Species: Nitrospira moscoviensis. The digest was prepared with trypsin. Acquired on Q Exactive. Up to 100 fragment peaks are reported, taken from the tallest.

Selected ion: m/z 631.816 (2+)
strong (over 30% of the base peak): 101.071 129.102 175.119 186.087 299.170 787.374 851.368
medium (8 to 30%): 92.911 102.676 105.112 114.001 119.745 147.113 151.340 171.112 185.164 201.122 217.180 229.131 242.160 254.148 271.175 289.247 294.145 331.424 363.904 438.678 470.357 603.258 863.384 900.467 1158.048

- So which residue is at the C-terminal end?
  K, that is, lysine.

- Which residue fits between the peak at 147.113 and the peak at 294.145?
  The observed gap, 147.032, agrees with the residue mass of methionine (M) with oxidation, 147.035.

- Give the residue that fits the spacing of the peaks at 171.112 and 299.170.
  The two peaks differ by 128.058; this matches glutamine (Q), residue mass 128.059.

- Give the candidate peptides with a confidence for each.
  LGQIAIEDEM[Oxidation]K
How sure: 99%
Lower-ranked matches: none

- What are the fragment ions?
  - y1 +K, 147.113
- y2 +M[Oxidation], 294.145
- y7, 851.368
- b2 +LG, 171.112
- b3 +Q, 299.170
- y1-H2O, 129.102
- y5-CH4SO, 603.258
- y7-CH4SO, 787.374
- y8-CH4SO, 900.467
- a3, 271.175
- immonium Q, 101.071

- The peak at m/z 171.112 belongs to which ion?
  The identity of the m/z 171.112 peak is b2: the first 2 residues (LG), charge 1+.

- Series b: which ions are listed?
  b2 and b3.

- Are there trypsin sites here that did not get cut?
  Missed cleavages: none.

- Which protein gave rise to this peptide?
  DNA gyrase subunit A (gyrA, A0A0K2G694), residues 7 to 17.